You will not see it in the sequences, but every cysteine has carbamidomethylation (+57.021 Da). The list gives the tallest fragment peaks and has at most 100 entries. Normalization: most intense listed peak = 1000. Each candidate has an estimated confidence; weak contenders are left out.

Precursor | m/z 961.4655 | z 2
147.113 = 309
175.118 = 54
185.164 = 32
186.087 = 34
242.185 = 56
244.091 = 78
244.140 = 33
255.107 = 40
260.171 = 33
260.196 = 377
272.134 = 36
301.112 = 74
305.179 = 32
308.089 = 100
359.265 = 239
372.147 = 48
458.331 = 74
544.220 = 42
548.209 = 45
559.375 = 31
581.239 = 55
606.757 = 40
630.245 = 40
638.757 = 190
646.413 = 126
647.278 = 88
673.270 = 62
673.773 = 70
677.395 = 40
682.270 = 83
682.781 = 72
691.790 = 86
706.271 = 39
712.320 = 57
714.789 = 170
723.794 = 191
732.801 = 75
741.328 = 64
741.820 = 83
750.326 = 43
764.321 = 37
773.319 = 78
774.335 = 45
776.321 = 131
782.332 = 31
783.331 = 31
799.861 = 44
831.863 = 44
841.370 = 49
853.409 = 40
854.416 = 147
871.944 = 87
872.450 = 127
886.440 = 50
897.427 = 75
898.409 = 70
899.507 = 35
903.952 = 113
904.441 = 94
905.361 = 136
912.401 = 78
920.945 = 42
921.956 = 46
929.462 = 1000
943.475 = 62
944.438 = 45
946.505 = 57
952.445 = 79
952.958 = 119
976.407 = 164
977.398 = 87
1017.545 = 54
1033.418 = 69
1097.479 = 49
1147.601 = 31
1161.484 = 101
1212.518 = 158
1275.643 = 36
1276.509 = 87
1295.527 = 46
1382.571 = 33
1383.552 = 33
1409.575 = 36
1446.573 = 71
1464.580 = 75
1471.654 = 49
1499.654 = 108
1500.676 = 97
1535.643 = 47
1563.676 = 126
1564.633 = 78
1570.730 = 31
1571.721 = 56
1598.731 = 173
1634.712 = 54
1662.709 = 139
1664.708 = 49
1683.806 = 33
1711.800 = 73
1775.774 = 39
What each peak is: 147.113 [y1 +K] | 260.196 [y2 +I] | 359.265 [y3 +V] | 458.331 [y4 +V] | 559.375 [y5 +T] | 646.413 [y6 +S] | 946.505 [y9 +GQD] | 1017.545 [y10 +A] | 1275.643 [y12 +EE] | 903.952 [y16++] | 272.134 [b2 +DR] | 548.209 [b4 +M[Oxidation]E] | 647.278 [b5 +V] | 776.321 [b6 +E] | 905.361 [b7 +E] | 976.407 [b8 +A] | 1033.418 [b9 +G] | 1161.484 [b10 +Q] | 581.239 [b10++] | 1276.509 [b11 +D] | 638.757 [b11++] | 682.270 [b12++ +S] | 1464.580 [b13 +T] | 732.801 [b13++] | 1563.676 [b14 +V] | 782.332 [b14++] | 1662.709 [b15 +V] | 831.863 [b15++] | 242.185 [y2-H2O] | 871.944 [y16-CH4SO++] | 255.107 [b2-NH3] | 630.245 [b5-NH3] | 712.320 [b6-CH4SO] | 841.370 [b7-CH4SO] | 912.401 [b8-CH4SO] | 1097.479 [b10-CH4SO] | 673.270 [b12-H2O++] | 1446.573 [b13-H2O] | 723.794 [b13-H2O++] | 1499.654 [b14-CH4SO] | 773.319 [b14-H2O++] | 1598.731 [b15-CH4SO] | 1711.800 [b16-CH4SO] | 244.140 [a2] | 929.462 [p-CH4SO++] | 952.445 [p-H2O++] | 952.958 [p-NH3++] | 186.087 [int GQ] | 244.091 [int QD] | 301.112 [int GQD] | 372.147 [int AGQD] | 673.773 [b12-H2O++ isotope] | 872.450 [y16-CH4SO++ isotope]
Proposed sequence: DRM[Oxidation]EVEEAGQDSTVVIK
Estimated confidence: near certain
Elemental formula: C78H132N22O32S; Error: +3.4 ppm; Backbone bonds with an ion: 15 of 16; Source protein: Titin isoform X1 (ttn.2, A0AC58GHF7); Order not fixed by the main ion series: M3-E4

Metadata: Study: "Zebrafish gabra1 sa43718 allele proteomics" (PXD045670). This sample is of Danio rerio origin. Conditions of this sample: material: whole brain homogenate. Protein cleavage by trypsin. MS/MS acquired on Q Exactive.